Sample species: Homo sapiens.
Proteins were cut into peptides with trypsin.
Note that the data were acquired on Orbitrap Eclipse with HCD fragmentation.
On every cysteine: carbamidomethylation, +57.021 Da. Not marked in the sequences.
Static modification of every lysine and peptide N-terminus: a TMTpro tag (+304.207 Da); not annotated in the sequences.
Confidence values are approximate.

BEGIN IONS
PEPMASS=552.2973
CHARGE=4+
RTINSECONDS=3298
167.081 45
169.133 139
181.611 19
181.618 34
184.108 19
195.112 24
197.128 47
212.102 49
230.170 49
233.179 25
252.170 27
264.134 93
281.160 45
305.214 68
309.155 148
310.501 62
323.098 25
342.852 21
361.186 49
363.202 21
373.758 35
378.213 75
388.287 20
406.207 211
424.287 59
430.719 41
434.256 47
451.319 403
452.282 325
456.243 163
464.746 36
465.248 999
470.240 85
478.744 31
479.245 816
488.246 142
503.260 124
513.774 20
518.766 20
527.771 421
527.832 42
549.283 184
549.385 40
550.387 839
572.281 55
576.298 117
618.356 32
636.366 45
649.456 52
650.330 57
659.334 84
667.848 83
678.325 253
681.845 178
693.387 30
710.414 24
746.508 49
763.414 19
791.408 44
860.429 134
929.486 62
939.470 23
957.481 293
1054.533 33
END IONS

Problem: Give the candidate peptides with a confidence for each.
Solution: EDEIS[Phospho]PPPPNPVVK
P(correct): 0.99

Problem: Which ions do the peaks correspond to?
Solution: [(451.319, "y1"), (550.387, "y2"), (649.456, "y3"), (746.508, "y4"), (373.758, "y4 2+"), (527.832, "y7 2+"), (434.256, "b1"), (549.283, "b2"), (678.325, "b3"), (791.408, "b4"), (860.429, "b5-H3PO4"), (957.481, "b6-H3PO4"), (1054.533, "b7-H3PO4"), (650.330, "a3"), (763.414, "a4"), (309.155, "internal-PPN"), (406.207, "internal-PPPN"), (503.260, "internal-PPPPN"), (305.214, "cleaved tag")]

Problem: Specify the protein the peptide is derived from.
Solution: cAMP-dependent protein kinase type I-alpha regulatory subunit (PRKAR1A, P10644), residues 79 to 92.